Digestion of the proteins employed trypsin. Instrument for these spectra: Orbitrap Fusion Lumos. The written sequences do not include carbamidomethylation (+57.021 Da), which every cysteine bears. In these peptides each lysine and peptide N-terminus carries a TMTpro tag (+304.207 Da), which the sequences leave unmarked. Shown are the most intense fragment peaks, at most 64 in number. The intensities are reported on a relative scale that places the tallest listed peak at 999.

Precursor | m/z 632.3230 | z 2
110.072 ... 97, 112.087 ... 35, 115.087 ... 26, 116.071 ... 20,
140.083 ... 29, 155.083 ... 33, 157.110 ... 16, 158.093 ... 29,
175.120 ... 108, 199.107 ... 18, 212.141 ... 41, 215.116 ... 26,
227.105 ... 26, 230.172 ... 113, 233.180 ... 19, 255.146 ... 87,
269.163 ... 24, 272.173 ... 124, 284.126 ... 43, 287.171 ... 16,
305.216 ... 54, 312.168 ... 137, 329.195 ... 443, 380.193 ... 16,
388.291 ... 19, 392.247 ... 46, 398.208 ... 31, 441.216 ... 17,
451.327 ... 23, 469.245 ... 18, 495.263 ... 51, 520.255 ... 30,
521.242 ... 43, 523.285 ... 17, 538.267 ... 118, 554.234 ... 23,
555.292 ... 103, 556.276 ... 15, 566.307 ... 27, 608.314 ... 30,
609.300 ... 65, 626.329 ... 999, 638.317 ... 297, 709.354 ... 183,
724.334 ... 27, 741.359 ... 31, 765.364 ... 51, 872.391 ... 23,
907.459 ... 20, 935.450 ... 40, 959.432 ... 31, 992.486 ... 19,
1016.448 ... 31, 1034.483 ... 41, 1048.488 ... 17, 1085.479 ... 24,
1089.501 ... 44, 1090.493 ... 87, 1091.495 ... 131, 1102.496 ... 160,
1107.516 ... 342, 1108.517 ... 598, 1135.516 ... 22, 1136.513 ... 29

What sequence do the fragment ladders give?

Precursor (2+) at m/z 632.3230: neutral mass 1262.631 Da.

y ladder, read from the C-terminal end, beginning with water plus a proton (19.018):
y1 175.120: +156.102 = R
y2 272.173: +97.053 = P
y3 329.195: +57.022 = G
y5 555.292: +226.097 = a gap that fits E + P (order open)
y6 626.329: +71.037 = A
y7 741.359: +115.030 = D
y8 872.391: +131.032 = M
Intact peptide (MH+) less the final y ion: 391.25 = S with the terminal +304.21

We read the b series from the N-terminus, starting from a proton (1.007):
b1 392.247: +391.240 = S with the terminal +304.21
b2 523.285: +131.038 = M
b3 638.317: +115.032 = D
b4 709.354: +71.037 = A
b6 935.450: +226.096 = a gap that fits E + P (order open)
Last b ion to MH+ minus water: 310.18 = an unresolved gap

Result: SMDA(226.096 Da)GPR, incomplete where a mass is shown.

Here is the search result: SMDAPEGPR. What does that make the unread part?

226.096 Da is PE, whose residues add up to 226.095.
Peptide mass: 1262.625 Da (calculated).

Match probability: 0.99
Annotated peaks: 175.120 y1 +R, 272.173 y2 +P, 329.195 y3 +G, 555.292 y5 +PE, 626.329 y6 +A, 741.359 y7 +D, 872.391 y8 +M, 392.247 b1 +S, 523.285 b2 +M, 638.317 b3 +D, 709.354 b4 +A, 935.450 b6 +PE, 157.110 y1-H2O, 158.093 y1-NH3, 255.146 y2-NH3, 312.168 y3-NH3, 441.216 y4-NH3, 538.267 y5-NH3, 608.314 y6-H2O, 609.300 y6-NH3, 724.334 y7-NH3, 907.459 a6, 155.083 GP internal, 199.107 PE-CO internal, 227.105 PE internal, 284.126 DAP internal, 112.087 imm R-NH3, 305.216 cleaved tag